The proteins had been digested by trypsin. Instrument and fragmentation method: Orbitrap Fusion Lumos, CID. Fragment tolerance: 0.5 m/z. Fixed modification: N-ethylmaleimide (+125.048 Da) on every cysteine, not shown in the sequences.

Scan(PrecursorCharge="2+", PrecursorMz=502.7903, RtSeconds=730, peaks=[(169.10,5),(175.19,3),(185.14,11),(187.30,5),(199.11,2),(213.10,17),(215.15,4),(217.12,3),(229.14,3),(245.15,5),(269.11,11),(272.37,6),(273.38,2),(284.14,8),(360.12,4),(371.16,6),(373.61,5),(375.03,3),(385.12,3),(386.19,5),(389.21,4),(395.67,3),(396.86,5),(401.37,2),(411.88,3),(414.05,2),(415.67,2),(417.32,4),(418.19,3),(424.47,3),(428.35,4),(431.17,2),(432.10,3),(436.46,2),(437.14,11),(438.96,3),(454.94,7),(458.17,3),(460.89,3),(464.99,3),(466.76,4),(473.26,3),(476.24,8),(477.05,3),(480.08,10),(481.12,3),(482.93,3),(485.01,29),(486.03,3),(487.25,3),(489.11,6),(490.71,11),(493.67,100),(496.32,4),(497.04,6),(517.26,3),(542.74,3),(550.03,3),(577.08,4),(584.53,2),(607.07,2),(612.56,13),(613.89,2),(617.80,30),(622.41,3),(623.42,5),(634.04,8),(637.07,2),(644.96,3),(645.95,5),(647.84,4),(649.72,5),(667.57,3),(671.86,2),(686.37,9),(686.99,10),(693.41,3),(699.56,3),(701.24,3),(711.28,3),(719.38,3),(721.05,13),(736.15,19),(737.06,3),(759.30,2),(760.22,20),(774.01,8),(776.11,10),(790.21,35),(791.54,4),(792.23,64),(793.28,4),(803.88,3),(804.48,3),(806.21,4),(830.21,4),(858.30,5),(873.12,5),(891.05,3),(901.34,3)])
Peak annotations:
mz,ion
493.67,p-18(2+)
792.23,y8
213.10,b2
437.14,y9-18(2+)
185.14,a2
284.14,b3
476.24,y4
371.16,b4
793.28,y8 iso1
458.17,y4-18
477.05,y4 iso1
Hits:
#1 IVASGTTSIR (99%)
Theoretical neutral mass: 1003.5662 Da
Mass error: -0.2 ppm
Observed mass: 1003.566 Da
Order not shown by the fragments: I1-V2, G5-T6, T7-R10